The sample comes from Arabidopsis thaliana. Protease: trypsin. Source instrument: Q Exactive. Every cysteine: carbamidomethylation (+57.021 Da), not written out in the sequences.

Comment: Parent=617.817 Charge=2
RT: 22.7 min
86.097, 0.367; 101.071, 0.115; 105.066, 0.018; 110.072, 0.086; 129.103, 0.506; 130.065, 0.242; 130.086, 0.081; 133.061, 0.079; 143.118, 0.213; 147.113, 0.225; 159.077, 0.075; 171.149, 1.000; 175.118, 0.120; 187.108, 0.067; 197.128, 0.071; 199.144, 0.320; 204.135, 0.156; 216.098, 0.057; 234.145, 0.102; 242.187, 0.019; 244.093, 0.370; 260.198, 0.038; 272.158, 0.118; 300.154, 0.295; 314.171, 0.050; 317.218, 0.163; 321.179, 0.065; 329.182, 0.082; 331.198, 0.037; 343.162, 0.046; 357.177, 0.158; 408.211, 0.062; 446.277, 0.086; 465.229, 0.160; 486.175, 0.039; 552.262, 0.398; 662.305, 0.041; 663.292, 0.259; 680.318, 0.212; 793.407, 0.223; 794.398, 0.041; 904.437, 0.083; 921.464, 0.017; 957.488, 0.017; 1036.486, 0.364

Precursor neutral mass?
Applying (m/z − 1.00728) × 2 yields 1233.619 Da.

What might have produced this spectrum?
1. VVDQLQSGSSSK [secure]

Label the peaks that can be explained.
[(86.10, "immonium L/I"), (101.07, "immonium Q"), (129.10, "y1-H2O"), (130.09, "y1-NH3"), (147.11, "y1"), (171.15, "a2"), (199.14, "b2"), (216.10, "int. QS"), (234.15, "y2"), (244.09, "int. DQ"), (314.17, "b3"), (321.18, "y3"), (329.18, "int. LQS"), (343.16, "int. VDQ"), (357.18, "int. DQL"), (408.21, "y4"), (465.23, "y5"), (552.26, "y6"), (662.31, "y7-H2O"), (663.29, "y7-NH3"), (680.32, "y7"), (793.41, "y8"), (904.44, "y9-NH3"), (921.46, "y9"), (1036.49, "y10")]

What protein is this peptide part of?
Sphingosine-1-phosphate lyase (DPL1, Q9C509), residues 87 to 98; number of other genes with the same peptide: 3.

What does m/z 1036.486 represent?
What appears at m/z 1036.486 is y10, namely the last 10 residues (DQLQSGSSSK), charge 1+.

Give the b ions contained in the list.
b2 and b3.